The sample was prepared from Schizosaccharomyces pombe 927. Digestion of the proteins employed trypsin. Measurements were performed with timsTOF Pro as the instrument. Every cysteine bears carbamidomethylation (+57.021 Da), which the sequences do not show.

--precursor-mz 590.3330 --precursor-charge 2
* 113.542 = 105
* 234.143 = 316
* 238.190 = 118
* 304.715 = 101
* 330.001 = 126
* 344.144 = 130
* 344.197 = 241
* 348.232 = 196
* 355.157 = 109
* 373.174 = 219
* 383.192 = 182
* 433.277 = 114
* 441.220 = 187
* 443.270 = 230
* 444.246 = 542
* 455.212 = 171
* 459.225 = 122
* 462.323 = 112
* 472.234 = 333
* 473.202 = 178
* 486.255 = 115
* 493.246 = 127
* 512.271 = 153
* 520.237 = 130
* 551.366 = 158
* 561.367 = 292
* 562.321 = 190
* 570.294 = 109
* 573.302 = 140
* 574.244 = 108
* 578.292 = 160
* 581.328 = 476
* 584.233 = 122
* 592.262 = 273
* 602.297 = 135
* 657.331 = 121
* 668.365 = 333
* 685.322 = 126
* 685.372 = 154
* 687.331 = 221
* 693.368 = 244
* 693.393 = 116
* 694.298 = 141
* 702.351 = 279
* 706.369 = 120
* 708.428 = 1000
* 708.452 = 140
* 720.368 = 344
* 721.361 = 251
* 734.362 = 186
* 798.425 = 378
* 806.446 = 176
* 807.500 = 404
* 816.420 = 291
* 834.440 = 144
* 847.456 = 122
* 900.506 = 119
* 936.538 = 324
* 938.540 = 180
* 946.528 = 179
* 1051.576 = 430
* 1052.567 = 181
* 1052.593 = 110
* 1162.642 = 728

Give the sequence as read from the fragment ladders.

Precursor at m/z 590.3330 and 2+, hence neutral mass 1178.651 Da.

The y ladder begins at 19.018 (water plus a proton) and is read from the C-terminus:
y2 234.143: +215.125 = a gap consistent with K + S
y? 561.367: +327.224 = a stretch of undetermined residues
y? 708.428: +147.061 = F
y? 807.500: +99.072 = V
y? 936.538: +129.038 = E
y? 1051.576: +115.038 = D
Step from the final y ion to the whole peptide (MH+): 128.08 = K

We read the b series from the N-terminus, starting from a proton (1.007):
b? 373.174: +372.167 = maybe W + W
b? 472.234: +99.060 = V
b? 720.368: +248.134 = a gap consistent with F + T
b? 946.528: +226.160 = maybe L/I + L/I
Delta (MH+ - H2O - last b): 215.12 = a gap consistent with K + S

Given the precursor mass, the b ion at 720.368 and the y ion at 561.367 break bonds that are 101.07 apart: T

From these steps alone: KDEVFT<gap 226.160><gap 215.125>.

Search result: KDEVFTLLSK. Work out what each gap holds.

LL weighs 226.168, for the gap of 226.160.
SK weighs 215.127, for the gap of 215.125.
The peptide's calculated mass is 1178.655 Da.

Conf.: 99%
Fragment assignments: y2 (234.14) | internal-DEV (344.14) | b3-H2O (355.16) | b3 (373.17) | a4 (444.25) | b4-NH3 (455.21) | b4 (472.23) | y5 (561.37) | p-H2O²⁺ (581.33) | b6-H2O (702.35) | y6 (708.43) | b6 (720.37) | y7 (807.50) | b7-NH3 (816.42) | y8 (936.54) | b8 (946.53) | y9 (1051.58)